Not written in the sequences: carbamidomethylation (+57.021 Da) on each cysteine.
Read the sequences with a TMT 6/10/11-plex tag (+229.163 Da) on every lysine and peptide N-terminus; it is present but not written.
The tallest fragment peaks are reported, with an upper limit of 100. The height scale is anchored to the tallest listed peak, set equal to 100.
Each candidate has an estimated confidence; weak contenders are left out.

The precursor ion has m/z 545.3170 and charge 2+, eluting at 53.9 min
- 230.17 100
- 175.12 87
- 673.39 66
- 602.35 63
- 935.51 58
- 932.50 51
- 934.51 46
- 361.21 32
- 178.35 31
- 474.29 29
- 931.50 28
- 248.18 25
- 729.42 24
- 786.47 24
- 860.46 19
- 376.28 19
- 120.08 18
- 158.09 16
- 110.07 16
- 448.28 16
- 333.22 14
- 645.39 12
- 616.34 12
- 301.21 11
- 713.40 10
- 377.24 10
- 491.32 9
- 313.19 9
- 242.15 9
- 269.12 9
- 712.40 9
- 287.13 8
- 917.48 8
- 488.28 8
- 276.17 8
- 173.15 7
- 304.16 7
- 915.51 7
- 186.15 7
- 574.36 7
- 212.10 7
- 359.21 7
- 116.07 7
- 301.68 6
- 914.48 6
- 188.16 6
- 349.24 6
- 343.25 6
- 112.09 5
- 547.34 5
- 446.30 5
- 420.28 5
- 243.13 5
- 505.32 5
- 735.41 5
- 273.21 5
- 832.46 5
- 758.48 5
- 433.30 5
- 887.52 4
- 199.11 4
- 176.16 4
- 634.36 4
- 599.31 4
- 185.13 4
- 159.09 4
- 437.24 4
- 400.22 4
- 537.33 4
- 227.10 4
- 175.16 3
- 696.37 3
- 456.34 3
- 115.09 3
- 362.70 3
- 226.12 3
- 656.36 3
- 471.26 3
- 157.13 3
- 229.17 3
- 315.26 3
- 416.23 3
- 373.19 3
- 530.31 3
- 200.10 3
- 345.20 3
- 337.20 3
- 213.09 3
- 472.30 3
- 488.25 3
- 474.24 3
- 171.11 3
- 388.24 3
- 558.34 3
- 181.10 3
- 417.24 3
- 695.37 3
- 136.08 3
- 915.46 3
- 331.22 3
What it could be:
1. MLQAIER [moderate]
2. MLQALER [very weak]
These differ only by I and L, which have the same mass.
Observed mass: 1088.619 Da
Marked peaks for the leading candidate: 112.09 -> imm R-NH3; 158.09 -> y1-NH3; 175.12 -> y1; 230.17 -> cleaved tag; 287.13 -> y2-NH3; 304.16 -> y2; 313.19 -> internal LQA; 333.22 -> a1; 361.21 -> b1; 400.22 -> y3-NH3; 417.24 -> y3; 446.30 -> a2; 471.26 -> y4-NH3; 474.29 -> b2; 488.28 -> y4; 574.36 -> a3; 599.31 -> y5-NH3; 602.35 -> b3; 616.34 -> y5; 645.39 -> a4; 656.36 -> b4-NH3; 673.39 -> b4; 712.40 -> y6-NH3; 729.42 -> y6; 758.48 -> a5; 786.47 -> b5; 887.52 -> a6; 915.51 -> b6

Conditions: The study covers Homo sapiens and Mus musculus. Sample details: material: patient-derived xenograft tumor; clinical group: ER-positive breast cancer; fraction: 05. The enzyme used for digestion was trypsin. Mass spectrometer LTQ Orbitrap, fragmentation HCD.